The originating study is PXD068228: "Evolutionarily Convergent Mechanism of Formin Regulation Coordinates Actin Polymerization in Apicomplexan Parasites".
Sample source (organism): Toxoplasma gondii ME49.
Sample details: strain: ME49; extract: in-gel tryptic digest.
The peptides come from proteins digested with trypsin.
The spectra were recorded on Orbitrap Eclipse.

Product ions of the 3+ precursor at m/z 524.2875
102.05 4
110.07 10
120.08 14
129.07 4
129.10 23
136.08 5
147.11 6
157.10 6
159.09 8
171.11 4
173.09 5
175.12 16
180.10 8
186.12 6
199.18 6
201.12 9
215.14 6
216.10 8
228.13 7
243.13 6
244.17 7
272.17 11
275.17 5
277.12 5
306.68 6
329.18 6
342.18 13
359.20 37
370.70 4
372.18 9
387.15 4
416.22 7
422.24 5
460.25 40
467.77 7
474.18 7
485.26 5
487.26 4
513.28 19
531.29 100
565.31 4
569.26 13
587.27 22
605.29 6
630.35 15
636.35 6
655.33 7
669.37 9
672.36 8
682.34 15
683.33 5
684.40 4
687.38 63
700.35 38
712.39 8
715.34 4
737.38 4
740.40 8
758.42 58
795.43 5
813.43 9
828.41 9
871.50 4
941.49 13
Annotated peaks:
- y1, 175.12
- y3, 359.20
- y3^2, 180.10
- y4, 460.25
- y5, 531.29
- y6, 630.35
- y7, 687.38
- y8, 758.42
- y9, 871.50
- b2, 201.12
- b3, 329.18
- b5, 587.27
- b6, 700.35
- b7, 813.43
- b9, 941.49
- y3-NH3, 342.18
- y5-H2O, 513.28
- y6-H2O^2, 306.68
- y7-H2O, 669.37
- y8-H2O, 740.40
- y8-H2O^2, 370.70
- b5-H2O, 569.26
- b6-H2O, 682.34
- b6-NH3, 683.33
- b7-H2O, 795.43
- AG internal, 129.07
- GV-CO internal, 129.10
- GV internal, 157.10
- VA internal, 171.11
- AT internal, 173.09
- EL-CO internal, 215.14
- SQ internal, 216.10
- AGV internal, 228.13
- EL internal, 243.13
- EEL internal, 372.18
- QEE internal, 387.15
- SQEE internal, 474.18
- EELI internal, 485.26
- Imm-E, 102.05
Peptide: LSQEELIAGVATPSR
Certainty: very high, 99%
PTMs: none | Elemental formula: C67H115N19O24 | Calculated monoisotopic mass: 1569.8362 Da | Backbone bonds with an ion: 11 of 14 | Protein: Transmembrane protein (TGME49_311230, A0A125YPQ0) | Residues: 3926-3940